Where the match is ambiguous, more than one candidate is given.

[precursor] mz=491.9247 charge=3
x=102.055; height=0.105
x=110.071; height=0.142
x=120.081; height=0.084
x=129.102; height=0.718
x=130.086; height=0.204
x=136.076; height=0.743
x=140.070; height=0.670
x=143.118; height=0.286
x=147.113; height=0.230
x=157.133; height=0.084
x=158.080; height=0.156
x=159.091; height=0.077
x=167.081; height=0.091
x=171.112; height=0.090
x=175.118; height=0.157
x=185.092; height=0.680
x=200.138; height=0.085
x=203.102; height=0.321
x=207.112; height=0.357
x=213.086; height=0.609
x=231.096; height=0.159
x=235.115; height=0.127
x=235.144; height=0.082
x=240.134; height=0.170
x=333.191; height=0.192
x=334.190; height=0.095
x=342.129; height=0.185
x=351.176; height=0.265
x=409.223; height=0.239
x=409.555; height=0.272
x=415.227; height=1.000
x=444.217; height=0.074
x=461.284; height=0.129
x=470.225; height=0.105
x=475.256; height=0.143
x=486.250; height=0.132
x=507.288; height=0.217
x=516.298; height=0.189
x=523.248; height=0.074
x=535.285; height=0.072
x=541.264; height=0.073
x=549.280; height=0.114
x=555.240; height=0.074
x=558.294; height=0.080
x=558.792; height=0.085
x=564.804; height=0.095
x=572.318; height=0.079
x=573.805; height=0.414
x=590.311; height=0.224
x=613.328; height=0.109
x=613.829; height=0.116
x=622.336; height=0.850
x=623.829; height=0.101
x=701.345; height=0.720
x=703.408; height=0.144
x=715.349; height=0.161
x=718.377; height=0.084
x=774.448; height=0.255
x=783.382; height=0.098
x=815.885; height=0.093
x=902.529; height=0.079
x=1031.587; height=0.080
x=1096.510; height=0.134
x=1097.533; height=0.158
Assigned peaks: 102.055 a1, 129.102 y1-H2O, 130.086 y1-NH3, 147.113 y1, 159.091 Imm-W, 203.102 a2, 213.086 b2-H2O, 231.096 b2, 333.191 y2, 342.129 internal PDE, 415.227 y10³⁺, 461.284 y3, 470.225 internal PDEK, 486.250 precursor-NH3³⁺, 507.288 y8-H2O²⁺, 516.298 y8²⁺, 564.804 y9-H2O²⁺, 572.318 y4-H2O, 573.805 y9²⁺, 613.328 y10-H2O²⁺, 613.829 y10-NH3²⁺, 622.336 y10²⁺, 703.408 y5, 774.448 y6, 902.529 y7, 1031.587 y8
Best hit: ETPDEKALEKWK
Match probability: 99%
Modifications: none
Elemental formula: C66H104N16O22
Monoisotopic mass: 1472.7511 Da
Precursor error: +0.8 ppm
Explained intensity: 48%
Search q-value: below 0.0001
Species: Bacillus atrophaeus
Observed mass: 1472.752 Da

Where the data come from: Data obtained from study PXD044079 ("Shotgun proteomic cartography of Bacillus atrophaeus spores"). Source species: Bacillus atrophaeus ATCC 9372. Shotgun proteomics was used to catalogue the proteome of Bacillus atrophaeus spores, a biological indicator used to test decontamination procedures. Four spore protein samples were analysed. Sample conditions: strain: ATCC 9372; material: spores; extract: SDS-PAGE single band, trypsin digest. The enzyme used for digestion was trypsin. Instrument | Q Exactive HF.